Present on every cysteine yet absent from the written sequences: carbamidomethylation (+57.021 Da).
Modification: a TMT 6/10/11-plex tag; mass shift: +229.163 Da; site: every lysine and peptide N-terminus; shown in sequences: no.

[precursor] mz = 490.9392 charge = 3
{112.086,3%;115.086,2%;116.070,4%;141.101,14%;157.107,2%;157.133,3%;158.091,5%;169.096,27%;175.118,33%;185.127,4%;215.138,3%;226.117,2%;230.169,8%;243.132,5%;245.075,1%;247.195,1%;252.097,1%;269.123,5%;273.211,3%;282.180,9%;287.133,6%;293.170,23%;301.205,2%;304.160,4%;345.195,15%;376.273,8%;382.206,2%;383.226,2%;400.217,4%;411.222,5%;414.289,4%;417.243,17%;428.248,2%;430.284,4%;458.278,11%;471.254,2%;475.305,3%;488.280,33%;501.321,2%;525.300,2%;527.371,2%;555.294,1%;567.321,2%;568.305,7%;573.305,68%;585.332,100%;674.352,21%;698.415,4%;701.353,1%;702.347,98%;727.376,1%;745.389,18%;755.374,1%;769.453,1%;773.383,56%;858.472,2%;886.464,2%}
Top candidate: DLDEALPALER
Reliability: 99%
Modified residues: only the fixed ones | Theoretical neutral mass: 1469.7929 Da | Precursor error: +2.0 ppm | Share of listed intensity explained: 93% | Bond coverage: 10 of 10 | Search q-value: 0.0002 | Protein: Uncharacterized protein (CHLRE_09g392282v5, A0A2K3DE97) | Protein positions: 2798-2808 | Organism: Chlamydomonas reinhardtii | Residues the ladder does not order: none
Fragment ions:
- R-NH3 immonium, 112.086
- PA-CO internal, 141.101
- y1-H2O, 157.107
- AL-CO internal, 157.133
- y1-NH3, 158.091
- PA internal, 169.096
- y1, 175.118
- AL internal, 185.127
- LE-CO internal, 215.138
- tag ion, 230.169
- LE internal, 243.132
- DE internal, 245.075
- ALP internal, 282.180
- y2-NH3, 287.133
- y5++, 293.170
- y2, 304.160
- b1, 345.195
- y3-NH3, 400.217
- EALP internal, 411.222
- y3, 417.243
- a2, 430.284
- b2, 458.278
- y4-NH3, 471.254
- y4, 488.280
- b3-H2O, 555.294
- y5-H2O, 567.321
- y5-NH3, 568.305
- b3, 573.305
- y5, 585.332
- a4, 674.352
- y6, 698.415
- b4, 702.347
- a5, 745.389
- b5-H2O, 755.374
- y7, 769.453
- b5, 773.383
- a6, 858.472
- b6, 886.464

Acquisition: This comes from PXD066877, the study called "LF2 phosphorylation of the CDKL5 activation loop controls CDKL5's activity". Taxon: Chlamydomonas reinhardtii. The peptides result from digestion with trypsin. Fragmented using HCD.